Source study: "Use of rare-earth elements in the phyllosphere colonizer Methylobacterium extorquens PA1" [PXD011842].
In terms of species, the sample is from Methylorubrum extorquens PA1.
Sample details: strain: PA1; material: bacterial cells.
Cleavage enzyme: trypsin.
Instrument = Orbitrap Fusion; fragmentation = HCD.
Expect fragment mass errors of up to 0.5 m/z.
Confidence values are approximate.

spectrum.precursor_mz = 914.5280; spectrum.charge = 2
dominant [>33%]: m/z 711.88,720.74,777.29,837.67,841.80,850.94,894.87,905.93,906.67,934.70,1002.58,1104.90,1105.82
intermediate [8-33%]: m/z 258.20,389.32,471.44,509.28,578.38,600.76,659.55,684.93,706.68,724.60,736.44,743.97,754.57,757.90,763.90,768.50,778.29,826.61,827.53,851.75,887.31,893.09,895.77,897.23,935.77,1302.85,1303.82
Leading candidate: TGAQIRGPIPLPTHIEK
Confidence in the match: secure, 99%
Mods: none; Precursor mass error: +2.6 ppm; Bonds covered: 8 of 16; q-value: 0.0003; Species: Methylorubrum extorquens; Measured neutral mass: 1827.041 Da
Matched peaks: 905.93 [prec-H2O^2+] | 841.80 [b16^2+] | 777.29 [b15^2+] | 720.74 [b14^2+] | 837.67 [y7] | 894.87 [b9] | 934.70 [y8] | 1104.90 [b11] | 724.60 [y6] | 826.61 [y15-H2O^2+] | 471.44 [b5] | 895.77 [b9 13C] | 935.77 [y8 13C] | 1303.82 [b13 13C] | 1302.85 [b13] | 389.32 [y3]